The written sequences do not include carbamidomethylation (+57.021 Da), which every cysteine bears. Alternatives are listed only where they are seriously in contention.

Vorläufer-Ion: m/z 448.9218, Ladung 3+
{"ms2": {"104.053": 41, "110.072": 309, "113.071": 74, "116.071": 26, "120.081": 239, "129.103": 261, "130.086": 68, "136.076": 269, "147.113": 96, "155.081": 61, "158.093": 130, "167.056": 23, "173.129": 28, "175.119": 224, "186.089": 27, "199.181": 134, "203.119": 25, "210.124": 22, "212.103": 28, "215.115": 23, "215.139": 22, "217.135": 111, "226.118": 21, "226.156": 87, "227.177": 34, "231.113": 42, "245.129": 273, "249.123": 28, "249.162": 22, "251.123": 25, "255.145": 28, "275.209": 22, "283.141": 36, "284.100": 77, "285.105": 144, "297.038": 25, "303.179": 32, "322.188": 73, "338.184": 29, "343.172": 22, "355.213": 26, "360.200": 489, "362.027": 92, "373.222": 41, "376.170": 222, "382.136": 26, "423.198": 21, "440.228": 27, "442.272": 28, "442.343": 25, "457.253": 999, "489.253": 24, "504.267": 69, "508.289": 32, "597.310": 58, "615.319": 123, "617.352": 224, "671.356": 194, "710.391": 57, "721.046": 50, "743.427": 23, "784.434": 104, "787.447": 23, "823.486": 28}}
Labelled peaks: 104.053 -> imm. M; 120.081 -> imm. F; 155.081 -> internal-PG; 158.093 -> y_1-NH3; 175.119 -> y_1; 186.089 -> internal-GGA; 199.181 -> internal-IL-CO; 212.103 -> internal-PGG; 217.135 -> internal-PF-CO; 226.156 -> b_2; 227.177 -> internal-IL; 245.129 -> internal-PF; 283.141 -> internal-PGGA; 303.179 -> y_3; 343.172 -> y_4-NH3; 355.213 -> b_3-H2O; 360.200 -> y_4; 373.222 -> b_3; 376.170 -> internal-PFM; 440.228 -> y_5-NH3; 457.253 -> y_5; 489.253 -> internal-PFMI; 504.267 -> b_4; 597.310 -> y_7-H2O; 615.319 -> y_7; 617.352 -> b_5; 710.391 -> y_8-H2O; 787.447 -> b_7; 823.486 -> y_9-H2O
Sequence: KPFMILGTPGGAR [99%]
Mods: none
Elemental formula: C61H101N17O15S
Monoisotopic mass: 1343.7384 Da
Precursor error: +3.9 ppm
Matched intensity: 62%
Bonds covered: 10 of 12
Measured neutral mass: 1343.744 Da
Stretches of unproven order: K1-P2, G11-A12

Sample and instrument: Sample details: material: cell pellet. Protein digestion was performed with trypsin. Data were collected on Q Exactive.